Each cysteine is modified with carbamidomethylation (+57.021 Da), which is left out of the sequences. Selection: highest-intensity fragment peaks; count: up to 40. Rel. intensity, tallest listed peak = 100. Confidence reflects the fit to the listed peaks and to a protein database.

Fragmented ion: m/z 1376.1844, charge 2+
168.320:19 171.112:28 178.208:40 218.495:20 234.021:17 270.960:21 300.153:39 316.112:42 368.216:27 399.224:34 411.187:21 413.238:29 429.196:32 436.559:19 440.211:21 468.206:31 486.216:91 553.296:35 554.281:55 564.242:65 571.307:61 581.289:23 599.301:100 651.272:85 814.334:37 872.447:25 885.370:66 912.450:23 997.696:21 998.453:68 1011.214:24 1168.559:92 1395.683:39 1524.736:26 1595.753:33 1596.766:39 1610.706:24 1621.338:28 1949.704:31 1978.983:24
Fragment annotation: 564.24 [y_4]; 651.27 [y_5 +S]; 814.33 [y_6 +Y]; 885.37 [y_7 +A]; 998.45 [y_8 +I]; 1168.56 [y_10 +GI]; 1395.68 [y_12 +NI]; 1524.74 [y_13 +E]; 1595.75 [y_14 +A]; 171.11 [b_2 +GI]; 300.15 [b_3 +E]; 486.22 [b_5 +AD]; 599.30 [b_6 +L]; 468.21 [b_5-H2O]; 581.29 [b_6-H2O]; 571.31 [a_6]; 316.11 [internal-EAD]; 413.24 [internal-ADLI]; 429.20 [internal-IEAD]; 1596.77 [y_14 iso1]
Peptide call: GIEADLIPFTVAENIGIIAYSPM[Dioxidation]ER 85%
Calculated monoisotopic mass: 2750.3837 Da
Precursor error: -10.7 ppm
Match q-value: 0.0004
Protein match: Aldo/keto reductase (Fjoh_4616, A5FAZ9)
Protein's organism: Flavobacterium johnsoniae
Order not shown by the fragments: G1-I2, A4-D5, I7-V11, N14-I15, G16-I17, P22-R25

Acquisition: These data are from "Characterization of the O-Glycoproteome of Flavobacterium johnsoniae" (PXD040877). The origin of the sample is Flavobacterium johnsoniae UW101. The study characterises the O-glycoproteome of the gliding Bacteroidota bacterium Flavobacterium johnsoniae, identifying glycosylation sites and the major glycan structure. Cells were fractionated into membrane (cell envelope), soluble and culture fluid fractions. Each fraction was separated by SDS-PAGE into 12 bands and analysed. Experimental condition: strain: UW101; material: soluble fraction; extract: SDS-PAGE gel bands, trypsin digest. The peptides come from proteins digested with trypsin. Mass spectrometer used: Orbitrap Fusion Lumos.